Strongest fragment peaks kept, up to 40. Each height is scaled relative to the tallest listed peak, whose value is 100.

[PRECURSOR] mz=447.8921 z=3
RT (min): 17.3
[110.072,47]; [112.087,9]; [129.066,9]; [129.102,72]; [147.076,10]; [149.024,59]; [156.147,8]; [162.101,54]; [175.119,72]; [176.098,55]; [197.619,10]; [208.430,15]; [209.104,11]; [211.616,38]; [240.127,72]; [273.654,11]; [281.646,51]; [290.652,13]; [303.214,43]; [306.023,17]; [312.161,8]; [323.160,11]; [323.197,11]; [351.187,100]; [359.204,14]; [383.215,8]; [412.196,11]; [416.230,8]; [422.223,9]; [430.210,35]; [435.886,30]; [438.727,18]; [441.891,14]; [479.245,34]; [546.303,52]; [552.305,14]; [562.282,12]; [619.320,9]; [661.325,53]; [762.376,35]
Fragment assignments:
y1 +R: 175.119
y2 +K: 303.214
y4 +NE: 546.303
y4(2+): 273.654
y5 +D: 661.325
y6 +T: 762.376
b3 +RGH: 351.187
b3(2+): 176.098
b4 +A: 422.223
b4(2+): 211.616
b5 +G: 479.245
b5(2+): 240.127
b6(2+) +T: 290.652
b6-H2O: 562.282
b6-H2O(2+): 281.646
a3: 323.197
precursor-H2O(3+): 441.891
internal AG: 129.066
internal HA: 209.104
imm H: 110.072
imm R-NH3: 112.087
Interpretation: RGHAGTTDNEKR
Confidence: very high, 99%
Monoisotopic mass: 1340.6545 Da | Error: -0.0 ppm | Matched intensity: 65% | Backbone bonds with an ion: 8 of 11 | Protein: Myosin light chain kinase, smooth muscle (MYLK, Q15746) | Location: 1079-1090 | Organism: Homo sapiens | Precursor neutral mass: 1340.654 Da | Residues the ladder does not order: R1-H3, N9-E10

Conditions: Sample species: Homo sapiens. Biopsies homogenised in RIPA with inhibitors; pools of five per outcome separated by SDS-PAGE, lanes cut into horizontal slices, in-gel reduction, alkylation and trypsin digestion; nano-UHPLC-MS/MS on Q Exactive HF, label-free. Sample conditions: run type: fraction series; material: kidney cortex biopsy, pooled; fraction: gel slice 06. Cleaved with trypsin. Which instrument? Q Exactive HF.